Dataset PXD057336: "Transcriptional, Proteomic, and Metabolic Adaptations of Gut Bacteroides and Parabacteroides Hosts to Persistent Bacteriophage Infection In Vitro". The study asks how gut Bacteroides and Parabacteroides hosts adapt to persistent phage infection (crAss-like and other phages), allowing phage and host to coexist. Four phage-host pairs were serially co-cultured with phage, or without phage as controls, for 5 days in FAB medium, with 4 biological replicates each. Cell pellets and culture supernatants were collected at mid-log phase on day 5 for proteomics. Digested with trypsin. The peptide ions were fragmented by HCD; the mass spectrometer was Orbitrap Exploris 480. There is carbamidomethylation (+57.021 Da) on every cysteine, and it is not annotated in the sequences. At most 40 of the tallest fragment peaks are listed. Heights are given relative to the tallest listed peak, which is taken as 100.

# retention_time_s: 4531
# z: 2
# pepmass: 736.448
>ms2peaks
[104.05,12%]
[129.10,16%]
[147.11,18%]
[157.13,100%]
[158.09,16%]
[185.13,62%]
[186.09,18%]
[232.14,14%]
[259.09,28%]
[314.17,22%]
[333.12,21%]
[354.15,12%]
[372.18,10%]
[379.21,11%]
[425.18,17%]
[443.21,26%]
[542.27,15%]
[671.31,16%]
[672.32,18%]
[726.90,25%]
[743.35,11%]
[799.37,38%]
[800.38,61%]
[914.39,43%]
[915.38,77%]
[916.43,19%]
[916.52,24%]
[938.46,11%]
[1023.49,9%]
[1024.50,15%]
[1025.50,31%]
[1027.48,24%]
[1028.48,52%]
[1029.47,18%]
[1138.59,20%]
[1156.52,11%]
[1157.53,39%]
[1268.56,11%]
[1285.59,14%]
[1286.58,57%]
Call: GLEIALGKPAYVLK
Confidence: 0.60
Measured neutral mass: 1470.881 Da
Peak annotations:
y1-H2O	129.10
y1	147.11
Likely co-fragmented peptide: AIEELDGAEYFGR (2+, m/z 735.35): b2 185.13, y2 232.14, b3 314.17, y3 379.21, b4 443.21, y4 542.27, y5 671.31, y7 799.37, y9 1027.48, y10 1156.52